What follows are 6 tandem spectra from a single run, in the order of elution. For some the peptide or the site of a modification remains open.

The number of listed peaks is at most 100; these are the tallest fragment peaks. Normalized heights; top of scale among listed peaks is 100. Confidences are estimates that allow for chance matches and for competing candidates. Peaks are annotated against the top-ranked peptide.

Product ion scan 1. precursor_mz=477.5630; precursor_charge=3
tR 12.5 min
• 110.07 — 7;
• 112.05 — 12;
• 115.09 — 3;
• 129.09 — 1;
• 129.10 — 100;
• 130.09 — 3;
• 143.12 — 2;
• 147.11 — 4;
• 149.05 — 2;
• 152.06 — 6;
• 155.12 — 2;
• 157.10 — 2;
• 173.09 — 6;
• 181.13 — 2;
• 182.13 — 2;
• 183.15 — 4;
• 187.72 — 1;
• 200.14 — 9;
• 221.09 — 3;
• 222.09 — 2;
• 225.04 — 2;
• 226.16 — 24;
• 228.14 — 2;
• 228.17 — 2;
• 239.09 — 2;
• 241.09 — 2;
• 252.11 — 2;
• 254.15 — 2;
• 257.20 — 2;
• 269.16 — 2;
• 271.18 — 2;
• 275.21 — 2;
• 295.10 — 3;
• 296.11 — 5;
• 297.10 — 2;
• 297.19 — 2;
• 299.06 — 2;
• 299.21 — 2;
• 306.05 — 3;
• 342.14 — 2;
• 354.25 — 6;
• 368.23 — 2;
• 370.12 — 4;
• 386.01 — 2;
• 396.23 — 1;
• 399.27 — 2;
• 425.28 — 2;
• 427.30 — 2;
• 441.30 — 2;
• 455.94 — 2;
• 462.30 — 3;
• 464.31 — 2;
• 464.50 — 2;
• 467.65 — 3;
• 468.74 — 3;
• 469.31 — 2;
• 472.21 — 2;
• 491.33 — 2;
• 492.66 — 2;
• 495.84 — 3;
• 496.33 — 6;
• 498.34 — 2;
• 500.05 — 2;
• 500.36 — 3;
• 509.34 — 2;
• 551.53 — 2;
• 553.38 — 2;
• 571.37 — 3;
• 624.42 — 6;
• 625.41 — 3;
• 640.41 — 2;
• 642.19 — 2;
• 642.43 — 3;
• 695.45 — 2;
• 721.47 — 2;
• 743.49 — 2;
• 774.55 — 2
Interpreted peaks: no ion series assigned
Putative IDs: no confident match

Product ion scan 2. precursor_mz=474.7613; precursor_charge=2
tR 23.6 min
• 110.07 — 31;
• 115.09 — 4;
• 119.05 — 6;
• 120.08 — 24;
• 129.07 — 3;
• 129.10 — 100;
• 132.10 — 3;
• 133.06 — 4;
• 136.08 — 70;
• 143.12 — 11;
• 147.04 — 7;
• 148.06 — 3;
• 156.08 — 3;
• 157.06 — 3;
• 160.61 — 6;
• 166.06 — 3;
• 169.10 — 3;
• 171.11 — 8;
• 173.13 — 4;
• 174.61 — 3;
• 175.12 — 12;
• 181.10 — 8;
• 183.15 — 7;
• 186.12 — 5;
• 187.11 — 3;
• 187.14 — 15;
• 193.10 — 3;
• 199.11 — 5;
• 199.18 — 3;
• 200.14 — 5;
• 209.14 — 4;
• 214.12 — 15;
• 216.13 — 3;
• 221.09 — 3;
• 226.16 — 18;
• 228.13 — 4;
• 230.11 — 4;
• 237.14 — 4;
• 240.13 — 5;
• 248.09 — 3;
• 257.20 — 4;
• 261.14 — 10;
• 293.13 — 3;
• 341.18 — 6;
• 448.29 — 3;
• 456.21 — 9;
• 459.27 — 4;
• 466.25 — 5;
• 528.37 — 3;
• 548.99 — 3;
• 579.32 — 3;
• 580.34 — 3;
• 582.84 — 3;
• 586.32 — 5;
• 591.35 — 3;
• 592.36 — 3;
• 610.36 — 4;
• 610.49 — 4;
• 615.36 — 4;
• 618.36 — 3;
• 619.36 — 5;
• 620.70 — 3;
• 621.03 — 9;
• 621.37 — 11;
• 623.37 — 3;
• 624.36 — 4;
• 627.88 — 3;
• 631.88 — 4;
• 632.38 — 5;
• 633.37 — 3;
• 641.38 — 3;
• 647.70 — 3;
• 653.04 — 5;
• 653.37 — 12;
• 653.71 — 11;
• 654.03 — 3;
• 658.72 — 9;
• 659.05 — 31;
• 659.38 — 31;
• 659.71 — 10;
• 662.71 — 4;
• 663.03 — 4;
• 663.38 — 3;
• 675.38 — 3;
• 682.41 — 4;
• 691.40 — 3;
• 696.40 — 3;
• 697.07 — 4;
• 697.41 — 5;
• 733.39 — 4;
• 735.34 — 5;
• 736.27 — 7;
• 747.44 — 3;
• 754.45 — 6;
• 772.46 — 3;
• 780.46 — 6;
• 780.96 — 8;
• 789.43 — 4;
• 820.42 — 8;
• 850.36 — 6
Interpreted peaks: 133.06 = y1+ +N; 248.09 = y2+ +D; 586.32 = y5+ +IPK; 733.39 = y6+ +F; 820.42 = y7+ +S; 216.13 = b2+ +KS; 456.21 = y4-NH3+; 199.11 = b2-NH3+; 459.27 = b4-NH3+; 466.25 = precursor-NH3++; 120.08 = Imm-F
Putative IDs:
1. KSFIPKDN, probability 70%

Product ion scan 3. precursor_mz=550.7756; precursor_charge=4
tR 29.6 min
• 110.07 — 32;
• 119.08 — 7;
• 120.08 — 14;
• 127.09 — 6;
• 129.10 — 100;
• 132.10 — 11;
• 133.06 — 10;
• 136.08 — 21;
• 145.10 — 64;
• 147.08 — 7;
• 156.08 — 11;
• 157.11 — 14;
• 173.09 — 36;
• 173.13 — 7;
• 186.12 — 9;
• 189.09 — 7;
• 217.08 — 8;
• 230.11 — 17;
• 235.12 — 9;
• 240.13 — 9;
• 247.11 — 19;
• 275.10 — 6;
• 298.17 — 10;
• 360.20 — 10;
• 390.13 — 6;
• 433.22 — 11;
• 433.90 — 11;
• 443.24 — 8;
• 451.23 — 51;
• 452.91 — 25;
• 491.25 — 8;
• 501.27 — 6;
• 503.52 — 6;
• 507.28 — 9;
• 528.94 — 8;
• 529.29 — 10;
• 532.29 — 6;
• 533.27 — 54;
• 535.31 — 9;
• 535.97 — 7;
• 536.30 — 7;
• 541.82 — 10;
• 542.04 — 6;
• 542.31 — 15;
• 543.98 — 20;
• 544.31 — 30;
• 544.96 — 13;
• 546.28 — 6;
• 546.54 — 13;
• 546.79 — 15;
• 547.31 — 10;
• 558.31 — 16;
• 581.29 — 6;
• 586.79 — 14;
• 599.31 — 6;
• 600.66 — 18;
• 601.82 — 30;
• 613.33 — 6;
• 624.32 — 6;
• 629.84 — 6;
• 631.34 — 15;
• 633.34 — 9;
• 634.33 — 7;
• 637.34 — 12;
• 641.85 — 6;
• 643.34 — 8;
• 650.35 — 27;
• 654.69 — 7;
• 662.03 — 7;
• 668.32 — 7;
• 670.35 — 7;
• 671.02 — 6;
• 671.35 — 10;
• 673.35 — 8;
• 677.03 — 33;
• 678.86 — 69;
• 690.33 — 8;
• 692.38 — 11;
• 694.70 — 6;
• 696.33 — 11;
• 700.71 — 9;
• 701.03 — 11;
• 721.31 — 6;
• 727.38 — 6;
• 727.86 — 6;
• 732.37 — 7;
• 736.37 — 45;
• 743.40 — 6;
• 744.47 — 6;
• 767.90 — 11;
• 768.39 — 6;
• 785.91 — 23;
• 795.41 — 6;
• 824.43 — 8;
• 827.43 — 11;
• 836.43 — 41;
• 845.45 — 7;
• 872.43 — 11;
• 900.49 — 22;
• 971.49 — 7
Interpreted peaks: no ion series assigned
Putative IDs: no reliable match

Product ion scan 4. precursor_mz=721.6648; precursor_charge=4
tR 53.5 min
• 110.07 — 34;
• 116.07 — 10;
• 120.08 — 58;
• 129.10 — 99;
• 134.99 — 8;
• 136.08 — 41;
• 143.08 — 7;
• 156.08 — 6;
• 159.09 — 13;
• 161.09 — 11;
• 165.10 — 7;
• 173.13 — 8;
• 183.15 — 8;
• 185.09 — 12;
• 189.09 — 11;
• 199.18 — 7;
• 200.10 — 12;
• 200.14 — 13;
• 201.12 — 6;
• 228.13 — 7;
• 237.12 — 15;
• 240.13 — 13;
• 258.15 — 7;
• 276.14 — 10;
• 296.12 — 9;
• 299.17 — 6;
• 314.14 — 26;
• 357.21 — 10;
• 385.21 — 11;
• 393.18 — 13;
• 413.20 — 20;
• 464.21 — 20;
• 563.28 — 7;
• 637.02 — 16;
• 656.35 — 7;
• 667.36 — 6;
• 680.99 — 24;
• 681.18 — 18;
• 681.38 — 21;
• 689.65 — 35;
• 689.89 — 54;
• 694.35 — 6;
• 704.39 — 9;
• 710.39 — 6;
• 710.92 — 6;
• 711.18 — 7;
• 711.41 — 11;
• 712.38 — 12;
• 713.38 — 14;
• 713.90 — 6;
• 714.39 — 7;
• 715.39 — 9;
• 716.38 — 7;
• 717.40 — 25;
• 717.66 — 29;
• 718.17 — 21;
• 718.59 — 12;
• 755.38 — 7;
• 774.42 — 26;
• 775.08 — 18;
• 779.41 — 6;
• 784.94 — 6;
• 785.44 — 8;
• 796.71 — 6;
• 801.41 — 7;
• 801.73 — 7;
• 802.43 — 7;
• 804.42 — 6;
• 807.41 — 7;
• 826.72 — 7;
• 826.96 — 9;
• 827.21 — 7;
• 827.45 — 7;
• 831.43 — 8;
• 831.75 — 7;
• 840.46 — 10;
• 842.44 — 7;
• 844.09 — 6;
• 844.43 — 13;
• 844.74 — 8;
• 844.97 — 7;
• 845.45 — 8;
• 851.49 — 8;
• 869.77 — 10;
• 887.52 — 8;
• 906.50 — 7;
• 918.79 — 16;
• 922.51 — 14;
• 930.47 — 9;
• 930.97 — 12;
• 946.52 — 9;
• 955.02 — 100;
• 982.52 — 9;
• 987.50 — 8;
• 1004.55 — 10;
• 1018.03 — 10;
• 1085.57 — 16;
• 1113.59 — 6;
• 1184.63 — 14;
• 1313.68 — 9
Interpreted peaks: no ion series assigned
Putative IDs: none found

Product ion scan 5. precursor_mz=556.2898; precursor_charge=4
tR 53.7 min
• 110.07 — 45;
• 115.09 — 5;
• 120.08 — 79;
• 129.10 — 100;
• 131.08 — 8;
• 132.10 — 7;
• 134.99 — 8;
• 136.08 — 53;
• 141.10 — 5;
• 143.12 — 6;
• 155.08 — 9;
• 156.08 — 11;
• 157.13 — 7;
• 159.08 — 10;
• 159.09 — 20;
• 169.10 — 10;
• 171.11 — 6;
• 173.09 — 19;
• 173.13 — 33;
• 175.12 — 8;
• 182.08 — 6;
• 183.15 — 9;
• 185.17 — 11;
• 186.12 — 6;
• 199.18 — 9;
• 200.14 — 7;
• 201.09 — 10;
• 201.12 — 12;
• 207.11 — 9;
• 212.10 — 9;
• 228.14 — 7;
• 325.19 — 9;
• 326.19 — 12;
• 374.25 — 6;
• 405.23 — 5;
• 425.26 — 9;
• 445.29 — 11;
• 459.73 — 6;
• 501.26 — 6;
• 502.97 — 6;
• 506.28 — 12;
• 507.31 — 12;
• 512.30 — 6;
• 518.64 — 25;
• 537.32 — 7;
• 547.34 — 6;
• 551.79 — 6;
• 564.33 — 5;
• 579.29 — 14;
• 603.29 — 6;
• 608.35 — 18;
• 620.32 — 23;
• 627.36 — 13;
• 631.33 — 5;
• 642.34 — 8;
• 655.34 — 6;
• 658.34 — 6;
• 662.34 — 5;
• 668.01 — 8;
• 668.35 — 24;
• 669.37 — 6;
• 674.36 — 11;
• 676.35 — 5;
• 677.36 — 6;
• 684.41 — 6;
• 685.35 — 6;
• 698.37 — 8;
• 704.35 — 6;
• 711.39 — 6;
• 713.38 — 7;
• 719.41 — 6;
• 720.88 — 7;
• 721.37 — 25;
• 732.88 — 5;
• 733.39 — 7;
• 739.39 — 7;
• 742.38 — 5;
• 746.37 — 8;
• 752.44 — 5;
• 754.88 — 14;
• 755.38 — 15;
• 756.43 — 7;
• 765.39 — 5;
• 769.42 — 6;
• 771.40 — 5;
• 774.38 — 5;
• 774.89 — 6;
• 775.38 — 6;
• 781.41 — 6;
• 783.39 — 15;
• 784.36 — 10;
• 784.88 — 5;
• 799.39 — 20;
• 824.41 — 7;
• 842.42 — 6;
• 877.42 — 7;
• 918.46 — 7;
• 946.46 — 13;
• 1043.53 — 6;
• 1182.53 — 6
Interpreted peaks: 186.12 = y3++ +RPV; 711.39 = b9+; 739.39 = b17++; 115.09 = a2+; 551.79 = precursor-H2O++++
Putative IDs:
1. AAAAAAARGDPSIASPVSSPCRPV, probability 45%

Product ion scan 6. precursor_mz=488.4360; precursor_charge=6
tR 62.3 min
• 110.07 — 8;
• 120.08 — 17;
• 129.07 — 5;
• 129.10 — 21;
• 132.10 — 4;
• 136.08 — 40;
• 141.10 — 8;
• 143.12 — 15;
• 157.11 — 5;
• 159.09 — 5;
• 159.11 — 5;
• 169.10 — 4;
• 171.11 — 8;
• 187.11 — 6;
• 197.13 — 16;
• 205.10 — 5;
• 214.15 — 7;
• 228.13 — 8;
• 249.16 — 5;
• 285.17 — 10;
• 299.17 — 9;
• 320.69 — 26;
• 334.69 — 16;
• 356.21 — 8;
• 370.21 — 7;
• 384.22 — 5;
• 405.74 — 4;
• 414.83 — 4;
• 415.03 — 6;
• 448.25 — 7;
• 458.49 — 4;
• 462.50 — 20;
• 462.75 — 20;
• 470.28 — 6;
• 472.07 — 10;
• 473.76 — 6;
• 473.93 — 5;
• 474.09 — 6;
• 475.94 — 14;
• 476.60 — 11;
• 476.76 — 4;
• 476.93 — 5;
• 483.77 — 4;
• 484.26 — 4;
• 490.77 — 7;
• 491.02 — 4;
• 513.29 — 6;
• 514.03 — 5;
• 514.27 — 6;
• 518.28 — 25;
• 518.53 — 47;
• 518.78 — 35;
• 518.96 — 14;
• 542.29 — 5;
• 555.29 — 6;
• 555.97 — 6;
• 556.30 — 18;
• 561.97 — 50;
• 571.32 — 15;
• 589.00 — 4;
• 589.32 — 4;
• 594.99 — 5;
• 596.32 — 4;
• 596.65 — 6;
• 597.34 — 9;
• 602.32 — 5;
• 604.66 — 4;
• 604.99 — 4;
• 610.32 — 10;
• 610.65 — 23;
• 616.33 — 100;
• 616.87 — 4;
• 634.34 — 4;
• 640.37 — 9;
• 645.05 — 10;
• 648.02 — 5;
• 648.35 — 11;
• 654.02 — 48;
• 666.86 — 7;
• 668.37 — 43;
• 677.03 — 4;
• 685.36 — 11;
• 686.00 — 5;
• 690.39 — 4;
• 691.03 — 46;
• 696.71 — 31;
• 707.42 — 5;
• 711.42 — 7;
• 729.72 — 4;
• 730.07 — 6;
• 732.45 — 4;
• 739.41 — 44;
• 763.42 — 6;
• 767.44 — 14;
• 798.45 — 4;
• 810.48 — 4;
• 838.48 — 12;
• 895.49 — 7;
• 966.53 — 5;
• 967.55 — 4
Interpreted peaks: 475.94 = y11+++; 518.96 = y12+++ +E; 561.97 = y13+++ +E; 616.33 = y14+++ +Y; 654.02 = y15+++ +I; 696.71 = y16+++ +Q; 169.10 = b2+ +AP; 555.29 = b5+ +TRE; 668.37 = b6+ +L; 334.69 = b6++; 739.41 = b7+ +A; 370.21 = b7++; 838.48 = b8+ +V; 966.53 = b9+ +Q; 483.77 = b9++; 157.11 = y1-H2O+; 141.10 = a2+; 711.42 = a7+; 810.48 = a8+; 299.17 = internal AVQ; 597.34 = internal PTREL; 120.08 = Imm-F; 136.08 = Imm-Y
Putative IDs:
1. APTRELAVQIYEEARKFSYRSRVR, probability 90%
Modified residues: none; Cleavages seen: 10 of 23

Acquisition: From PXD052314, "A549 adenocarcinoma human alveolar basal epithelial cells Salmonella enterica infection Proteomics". Species listed for the study: Escherichia coli and Homo sapiens. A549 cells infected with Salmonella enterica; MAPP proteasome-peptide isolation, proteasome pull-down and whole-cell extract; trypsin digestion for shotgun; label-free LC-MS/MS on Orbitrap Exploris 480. Recorded for this sample: strain: A549; material: cells. Sample preparation did not include digestion with a protease. Setup: Orbitrap Exploris 480, HCD.